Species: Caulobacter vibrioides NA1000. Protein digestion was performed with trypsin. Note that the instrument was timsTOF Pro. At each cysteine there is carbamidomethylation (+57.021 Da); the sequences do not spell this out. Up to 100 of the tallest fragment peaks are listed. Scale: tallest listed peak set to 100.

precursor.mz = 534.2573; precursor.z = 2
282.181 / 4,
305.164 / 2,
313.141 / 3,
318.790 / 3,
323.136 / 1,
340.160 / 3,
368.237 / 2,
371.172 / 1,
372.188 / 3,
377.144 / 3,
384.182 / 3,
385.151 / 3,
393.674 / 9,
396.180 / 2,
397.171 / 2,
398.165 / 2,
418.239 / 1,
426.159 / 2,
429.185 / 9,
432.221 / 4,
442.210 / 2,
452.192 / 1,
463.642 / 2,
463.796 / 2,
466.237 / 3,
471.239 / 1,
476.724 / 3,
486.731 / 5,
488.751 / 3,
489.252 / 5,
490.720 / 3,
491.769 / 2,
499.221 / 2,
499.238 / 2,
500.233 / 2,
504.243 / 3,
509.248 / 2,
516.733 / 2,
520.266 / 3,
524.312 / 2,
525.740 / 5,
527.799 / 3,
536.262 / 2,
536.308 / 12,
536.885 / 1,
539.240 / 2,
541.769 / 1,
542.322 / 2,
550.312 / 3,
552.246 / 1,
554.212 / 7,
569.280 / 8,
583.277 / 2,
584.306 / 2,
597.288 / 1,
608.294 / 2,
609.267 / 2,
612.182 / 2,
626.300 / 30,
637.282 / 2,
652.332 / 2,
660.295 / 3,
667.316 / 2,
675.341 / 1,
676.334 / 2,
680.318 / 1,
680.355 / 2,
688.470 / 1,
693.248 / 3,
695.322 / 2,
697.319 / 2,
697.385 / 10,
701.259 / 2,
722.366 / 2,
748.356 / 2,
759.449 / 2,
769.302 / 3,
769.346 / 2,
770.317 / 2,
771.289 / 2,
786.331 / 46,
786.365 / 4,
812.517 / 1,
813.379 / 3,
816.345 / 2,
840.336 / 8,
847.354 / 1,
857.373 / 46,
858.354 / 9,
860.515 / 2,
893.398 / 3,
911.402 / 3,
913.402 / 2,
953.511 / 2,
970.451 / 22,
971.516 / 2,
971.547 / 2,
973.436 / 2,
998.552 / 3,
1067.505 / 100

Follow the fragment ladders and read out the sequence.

At charge 2+, a precursor m/z of 534.2573 gives a neutral mass of 1066.500 Da.

y series, C-terminal residue first, counted from water plus a proton (19.018):
y 432.221: +413.203 = unidentified residues
y 569.280: +137.059 = H
y 626.300: +57.020 = G
y 786.331: +160.031 = C(+57.02)
y 857.373: +71.042 = A
y 970.451: +113.078 = L/I
Gap from the last y ion to MH+: 97.06 = P

b-ion ladder, read starting at the N-terminus, from a single proton (1.007):
b 282.181: +281.174 = unidentified residues
b 442.210: +160.029 = C(+57.02)
b 499.238: +57.028 = G
b 893.398: +394.160 = unidentified residues
Mass difference, last b ion to MH+ minus H2O: 156.10 = R

Across the two ladders, b 893.398 to the complement of y 432.221: 257.10 = possibly A + W, or E + Q (order not shown)

Reading, N- to C-terminus: PLACGH[gap 257.10]R (unresolved stretches are given as masses). Any L could be I.

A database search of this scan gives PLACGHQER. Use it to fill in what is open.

257.10: QE, 257.101 by calculation
The whole peptide comes to 1066.498 Da, against 1066.500 measured.

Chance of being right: 0.99
Fragment annotation: 282.181: b3, 385.151: y6-NH3^2+, 393.674: y6^2+, 426.159: int. ACGH, 429.185: y7^2+, 432.221: y3, 442.210: b4, 452.192: int. GHQE, 471.239: a5, 476.724: y8-H2O^2+, 499.238: b5, 525.740: precursor-NH3^2+, 552.246: y4-NH3, 569.280: y4, 608.294: y5-H2O, 609.267: y5-NH3, 626.300: y5, 769.302: y6-NH3, 786.331: y6, 840.336: y7-NH3, 857.373: y7, 893.398: b8, 970.451: y8, 1067.505: precursor